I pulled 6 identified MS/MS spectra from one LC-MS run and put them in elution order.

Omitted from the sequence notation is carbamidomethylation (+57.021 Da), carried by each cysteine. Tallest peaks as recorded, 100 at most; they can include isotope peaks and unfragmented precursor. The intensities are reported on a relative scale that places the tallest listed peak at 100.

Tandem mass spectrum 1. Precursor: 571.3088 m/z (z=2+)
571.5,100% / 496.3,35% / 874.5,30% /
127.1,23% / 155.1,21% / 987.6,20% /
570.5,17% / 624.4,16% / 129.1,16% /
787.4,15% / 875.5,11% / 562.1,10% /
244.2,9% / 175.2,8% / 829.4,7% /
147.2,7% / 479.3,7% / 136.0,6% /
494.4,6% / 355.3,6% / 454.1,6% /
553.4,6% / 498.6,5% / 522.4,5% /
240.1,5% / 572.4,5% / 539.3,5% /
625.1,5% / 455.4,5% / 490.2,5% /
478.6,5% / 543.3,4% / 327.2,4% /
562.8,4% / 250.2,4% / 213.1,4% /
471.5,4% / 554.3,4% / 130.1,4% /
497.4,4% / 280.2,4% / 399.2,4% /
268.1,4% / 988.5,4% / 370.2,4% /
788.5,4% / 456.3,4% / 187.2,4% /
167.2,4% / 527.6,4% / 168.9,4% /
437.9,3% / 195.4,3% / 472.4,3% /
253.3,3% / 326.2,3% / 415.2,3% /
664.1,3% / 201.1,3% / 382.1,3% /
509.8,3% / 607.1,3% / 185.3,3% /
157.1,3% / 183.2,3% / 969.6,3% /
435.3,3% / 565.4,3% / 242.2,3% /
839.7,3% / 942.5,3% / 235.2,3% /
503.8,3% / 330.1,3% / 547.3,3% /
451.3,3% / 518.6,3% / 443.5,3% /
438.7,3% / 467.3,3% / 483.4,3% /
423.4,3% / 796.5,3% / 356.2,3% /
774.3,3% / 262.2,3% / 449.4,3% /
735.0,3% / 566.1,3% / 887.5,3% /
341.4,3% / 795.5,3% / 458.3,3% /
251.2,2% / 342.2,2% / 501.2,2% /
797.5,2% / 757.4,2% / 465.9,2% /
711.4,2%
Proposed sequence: GPLSYKPHSR
Match confidence: 99%
Elemental formula: C51H80N16O14 | Backbone bonds with an ion: 8 of 9 | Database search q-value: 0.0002 | Observed mass: 1140.603 Da | Stretches of unproven order: G1-P2
Peak labels: 175.2 -> y1, 262.2 -> y2, 399.2 -> y3, 496.3 -> y4, 624.4 -> y5, 787.4 -> y6, 874.5 -> y7, 437.9 -> y7²⁺, 987.6 -> y8, 494.4 -> y8²⁺, 155.1 -> b2, 268.1 -> b3, 355.3 -> b4, 157.1 -> y1-H2O, 244.2 -> y2-H2O, 479.3 -> y4-NH3, 250.2 -> b3-H2O, 127.1 -> a2, 240.1 -> a3, 327.2 -> a4, 136.0 -> immonium Y, 497.4 -> y4 iso1, 788.5 -> y6 iso1, 875.5 -> y7 iso1, 988.5 -> y8 iso1

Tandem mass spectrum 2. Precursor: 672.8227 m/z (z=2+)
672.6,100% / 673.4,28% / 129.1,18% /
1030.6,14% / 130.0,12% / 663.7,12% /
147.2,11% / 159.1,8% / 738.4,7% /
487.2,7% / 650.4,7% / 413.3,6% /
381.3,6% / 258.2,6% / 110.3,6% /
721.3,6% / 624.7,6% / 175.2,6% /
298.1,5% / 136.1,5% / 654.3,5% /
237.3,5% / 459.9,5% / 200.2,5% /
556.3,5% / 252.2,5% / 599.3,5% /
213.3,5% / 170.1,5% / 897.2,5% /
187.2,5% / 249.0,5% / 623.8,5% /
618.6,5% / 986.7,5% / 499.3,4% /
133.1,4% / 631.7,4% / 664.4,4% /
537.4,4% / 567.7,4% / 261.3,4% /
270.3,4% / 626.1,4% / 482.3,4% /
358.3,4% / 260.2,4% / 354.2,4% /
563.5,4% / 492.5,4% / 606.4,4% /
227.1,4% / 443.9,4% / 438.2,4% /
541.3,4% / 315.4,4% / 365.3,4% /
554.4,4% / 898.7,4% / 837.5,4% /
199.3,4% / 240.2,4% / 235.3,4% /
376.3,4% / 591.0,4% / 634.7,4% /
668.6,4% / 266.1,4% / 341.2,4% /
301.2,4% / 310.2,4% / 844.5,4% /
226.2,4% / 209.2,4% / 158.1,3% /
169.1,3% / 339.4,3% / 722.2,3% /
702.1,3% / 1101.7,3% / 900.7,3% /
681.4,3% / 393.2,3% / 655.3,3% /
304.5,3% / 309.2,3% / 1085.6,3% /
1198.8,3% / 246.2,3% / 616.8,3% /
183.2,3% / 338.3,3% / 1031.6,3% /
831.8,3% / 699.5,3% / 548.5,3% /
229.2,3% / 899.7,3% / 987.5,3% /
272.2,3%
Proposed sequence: WKDAYHYAYK
Match confidence: 99%
Elemental formula: C66H85N15O16 | Backbone bonds with an ion: 6 of 9 | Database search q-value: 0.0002 | Observed mass: 1343.631 Da | Stretches of unproven order: W1-K2, D3-A4, H6-Y7
Peak labels: 147.2 -> y1, 310.2 -> y2, 381.3 -> y3, 681.4 -> y5, 341.2 -> y5²⁺, 844.5 -> y6, 1030.6 -> y8, 129.1 -> y1-H2O, 298.1 -> b2-NH3, 413.3 -> b3-NH3, 663.7 -> prec-H2O²⁺, 110.3 -> immonium H, 136.1 -> immonium Y, 1031.6 -> y8 iso1

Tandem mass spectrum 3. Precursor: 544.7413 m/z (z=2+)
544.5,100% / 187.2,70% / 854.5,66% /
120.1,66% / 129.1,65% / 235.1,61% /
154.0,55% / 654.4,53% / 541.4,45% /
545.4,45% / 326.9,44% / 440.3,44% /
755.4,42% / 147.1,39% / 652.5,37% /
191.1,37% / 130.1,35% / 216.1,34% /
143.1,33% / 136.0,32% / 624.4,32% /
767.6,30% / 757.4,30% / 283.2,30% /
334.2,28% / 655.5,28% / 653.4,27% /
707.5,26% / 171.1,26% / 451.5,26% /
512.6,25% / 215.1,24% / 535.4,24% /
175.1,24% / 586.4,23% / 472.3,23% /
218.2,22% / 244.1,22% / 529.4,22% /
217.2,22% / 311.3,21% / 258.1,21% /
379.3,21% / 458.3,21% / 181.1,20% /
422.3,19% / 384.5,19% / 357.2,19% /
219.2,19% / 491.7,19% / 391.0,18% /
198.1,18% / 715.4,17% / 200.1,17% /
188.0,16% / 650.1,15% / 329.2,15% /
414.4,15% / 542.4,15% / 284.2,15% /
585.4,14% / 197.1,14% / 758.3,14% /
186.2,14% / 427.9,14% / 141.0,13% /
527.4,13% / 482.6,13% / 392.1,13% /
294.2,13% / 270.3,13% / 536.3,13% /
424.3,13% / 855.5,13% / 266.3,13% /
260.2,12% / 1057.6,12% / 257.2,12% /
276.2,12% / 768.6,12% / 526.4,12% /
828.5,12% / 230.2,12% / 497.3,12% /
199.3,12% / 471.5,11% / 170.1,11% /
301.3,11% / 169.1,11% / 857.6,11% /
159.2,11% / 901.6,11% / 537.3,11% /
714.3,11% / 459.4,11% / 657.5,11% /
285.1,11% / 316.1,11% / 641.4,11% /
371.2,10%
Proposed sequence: SM[+15.9949]VMSDFQK
Match confidence: 99%
Elemental formula: C45H73N11O16S2 | Backbone bonds with an ion: 6 of 8 | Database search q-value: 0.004 | Observed mass: 1087.468 Da | Stretches of unproven order: S1-M2, F7-Q8
Peak labels: 147.1 -> y1, 422.3 -> y3, 537.3 -> y4, 624.4 -> y5, 755.4 -> y6, 854.5 -> y7, 427.9 -> y7²⁺, 235.1 -> b2, 334.2 -> b3, 257.2 -> y2-H2O, 120.1 -> immonium F, 855.5 -> y7 iso1

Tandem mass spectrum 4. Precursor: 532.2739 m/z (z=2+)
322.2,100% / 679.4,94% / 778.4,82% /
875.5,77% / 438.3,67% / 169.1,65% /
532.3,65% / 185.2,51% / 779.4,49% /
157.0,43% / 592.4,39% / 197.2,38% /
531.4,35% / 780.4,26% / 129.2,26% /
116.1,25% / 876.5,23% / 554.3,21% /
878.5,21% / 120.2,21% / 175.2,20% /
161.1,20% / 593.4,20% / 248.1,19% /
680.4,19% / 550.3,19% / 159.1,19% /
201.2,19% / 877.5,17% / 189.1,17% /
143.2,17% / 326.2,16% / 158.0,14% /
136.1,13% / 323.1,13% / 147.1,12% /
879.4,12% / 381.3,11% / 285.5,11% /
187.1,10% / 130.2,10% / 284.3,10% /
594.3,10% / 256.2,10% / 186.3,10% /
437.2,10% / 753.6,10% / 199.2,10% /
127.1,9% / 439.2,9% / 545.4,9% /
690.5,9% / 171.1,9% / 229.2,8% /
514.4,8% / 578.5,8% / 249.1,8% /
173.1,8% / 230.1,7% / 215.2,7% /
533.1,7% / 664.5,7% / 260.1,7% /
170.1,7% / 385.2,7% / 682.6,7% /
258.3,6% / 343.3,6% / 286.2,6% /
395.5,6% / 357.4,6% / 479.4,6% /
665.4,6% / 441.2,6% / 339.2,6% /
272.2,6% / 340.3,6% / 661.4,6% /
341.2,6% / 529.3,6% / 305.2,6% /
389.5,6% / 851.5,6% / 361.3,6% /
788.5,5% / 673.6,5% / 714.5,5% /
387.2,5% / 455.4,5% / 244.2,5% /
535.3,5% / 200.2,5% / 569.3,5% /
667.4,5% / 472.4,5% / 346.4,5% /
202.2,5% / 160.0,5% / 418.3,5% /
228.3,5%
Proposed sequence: STPVELDFR
Match confidence: 99%
Elemental formula: C47H74N12O16 | Backbone bonds with an ion: 7 of 8 | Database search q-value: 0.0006 | Observed mass: 1062.533 Da | Stretches of unproven order: S1-T2
Peak labels: 175.2 -> y1, 322.2 -> y2, 437.2 -> y3, 550.3 -> y4, 679.4 -> y5, 778.4 -> y6, 875.5 -> y7, 438.3 -> y7²⁺, 189.1 -> b2, 286.2 -> b3, 385.2 -> b4, 157.0 -> y1-H2O, 305.2 -> y2-NH3, 661.4 -> y5-H2O, 171.1 -> b2-H2O, 161.1 -> a2, 258.3 -> a3, 120.2 -> immonium F, 680.4 -> y5 iso1, 779.4 -> y6 iso1, 876.5 -> y7 iso1

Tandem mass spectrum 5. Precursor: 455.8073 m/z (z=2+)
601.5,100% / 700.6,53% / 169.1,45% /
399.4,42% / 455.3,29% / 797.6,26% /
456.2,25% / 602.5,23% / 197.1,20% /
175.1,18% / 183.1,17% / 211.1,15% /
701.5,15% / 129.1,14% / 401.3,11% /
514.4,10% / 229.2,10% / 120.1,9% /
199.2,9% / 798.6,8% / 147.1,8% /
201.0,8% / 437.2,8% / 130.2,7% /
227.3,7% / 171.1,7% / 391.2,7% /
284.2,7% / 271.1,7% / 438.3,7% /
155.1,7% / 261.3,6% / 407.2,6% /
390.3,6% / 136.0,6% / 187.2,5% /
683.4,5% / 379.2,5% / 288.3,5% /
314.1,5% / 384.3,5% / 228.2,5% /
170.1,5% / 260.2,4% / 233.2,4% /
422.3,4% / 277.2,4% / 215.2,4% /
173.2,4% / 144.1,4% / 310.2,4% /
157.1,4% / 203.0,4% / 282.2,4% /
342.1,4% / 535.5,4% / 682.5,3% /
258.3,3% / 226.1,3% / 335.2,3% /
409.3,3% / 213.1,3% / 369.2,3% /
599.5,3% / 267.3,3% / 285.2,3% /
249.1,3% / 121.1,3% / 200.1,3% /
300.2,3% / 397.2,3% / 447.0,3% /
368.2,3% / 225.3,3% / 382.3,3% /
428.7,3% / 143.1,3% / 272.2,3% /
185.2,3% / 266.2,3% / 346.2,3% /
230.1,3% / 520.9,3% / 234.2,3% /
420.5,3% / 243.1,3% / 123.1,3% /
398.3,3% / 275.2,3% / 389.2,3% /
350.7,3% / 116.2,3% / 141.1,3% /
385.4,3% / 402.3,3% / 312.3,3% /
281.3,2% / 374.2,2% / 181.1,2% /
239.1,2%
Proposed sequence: LPVSIILR
Match confidence: 99%
Elemental formula: C43H79N11O10 | Backbone bonds with an ion: 7 of 7 | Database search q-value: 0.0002 | Observed mass: 909.600 Da | Stretches of unproven order: none
Peak labels: 175.1 -> y1, 288.3 -> y2, 401.3 -> y3, 514.4 -> y4, 601.5 -> y5, 700.6 -> y6, 797.6 -> y7, 399.4 -> y7²⁺, 211.1 -> b2, 310.2 -> b3, 397.2 -> b4, 384.3 -> y3-NH3, 682.5 -> y6-H2O, 683.4 -> y6-NH3, 183.1 -> a2, 402.3 -> y3 iso1, 602.5 -> y5 iso1, 701.5 -> y6 iso1, 798.6 -> y7 iso1

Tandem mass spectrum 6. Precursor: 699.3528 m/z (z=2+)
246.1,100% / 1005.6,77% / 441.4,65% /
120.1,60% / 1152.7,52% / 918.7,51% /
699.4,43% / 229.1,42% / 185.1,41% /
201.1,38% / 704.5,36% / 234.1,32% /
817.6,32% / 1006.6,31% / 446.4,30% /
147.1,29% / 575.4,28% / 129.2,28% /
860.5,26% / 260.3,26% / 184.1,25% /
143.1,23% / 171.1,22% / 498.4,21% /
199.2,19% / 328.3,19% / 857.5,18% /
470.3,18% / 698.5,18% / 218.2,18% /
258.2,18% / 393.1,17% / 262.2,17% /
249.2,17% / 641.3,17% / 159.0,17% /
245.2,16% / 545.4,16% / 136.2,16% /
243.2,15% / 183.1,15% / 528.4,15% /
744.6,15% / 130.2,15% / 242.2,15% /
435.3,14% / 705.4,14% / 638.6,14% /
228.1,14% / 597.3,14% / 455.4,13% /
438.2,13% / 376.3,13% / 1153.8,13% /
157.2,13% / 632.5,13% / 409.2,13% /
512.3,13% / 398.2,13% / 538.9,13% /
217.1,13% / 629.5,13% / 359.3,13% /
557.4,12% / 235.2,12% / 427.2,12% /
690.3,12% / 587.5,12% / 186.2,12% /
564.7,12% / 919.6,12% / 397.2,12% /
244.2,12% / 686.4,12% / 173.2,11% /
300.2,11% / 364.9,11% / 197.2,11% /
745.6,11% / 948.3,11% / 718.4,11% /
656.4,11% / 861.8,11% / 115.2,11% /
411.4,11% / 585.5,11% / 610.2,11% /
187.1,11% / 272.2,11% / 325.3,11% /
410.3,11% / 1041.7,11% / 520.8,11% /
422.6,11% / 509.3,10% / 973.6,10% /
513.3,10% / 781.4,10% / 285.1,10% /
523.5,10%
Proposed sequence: MNFSTIEESVLK
Match confidence: 99%
Elemental formula: C61H100N14O21S | Backbone bonds with an ion: 10 of 11 | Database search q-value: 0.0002 | Observed mass: 1396.691 Da | Stretches of unproven order: M1-N2
Peak labels: 147.1 -> y1, 260.3 -> y2, 359.3 -> y3, 446.4 -> y4, 575.4 -> y5, 704.5 -> y6, 817.6 -> y7, 918.7 -> y8, 1005.6 -> y9, 1152.7 -> y10, 246.1 -> b2, 129.2 -> y1-H2O, 242.2 -> y2-H2O, 557.4 -> y5-H2O, 228.1 -> b2-H2O, 229.1 -> b2-NH3, 376.3 -> b3-NH3, 218.2 -> a2, 120.1 -> immonium F, 705.4 -> y6 iso1, 919.6 -> y8 iso1, 1006.6 -> y9 iso1, 1153.8 -> y10 iso1

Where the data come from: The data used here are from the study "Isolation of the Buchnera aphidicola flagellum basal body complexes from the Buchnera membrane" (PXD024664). Sample species: Buchnera aphidicola str. APS (Acyrthosiphon pisum). Buchnera cells isolated from pea aphids, lysed (lysozyme, EDTA, Triton, DNase), pH 10, 5000g spins, 30,000g pellet in TET buffer; SDS-PAGE bands excised; C18 nanoLC-MS/MS on Orbitrap Fusion, HCD; SEQUEST/Proteome Discoverer. Conditions of this sample: strain: APS (symbiont of Acyrthosiphon pisum); material: Buchnera cells isolated from pea aphids; host: Acyrthosiphon pisum line LSR1, 4th instar. Proteolysis was carried out with trypsin. Instrument = Orbitrap Fusion. Low-resolution MS/MS; allow 0.5 m/z on fragment masses.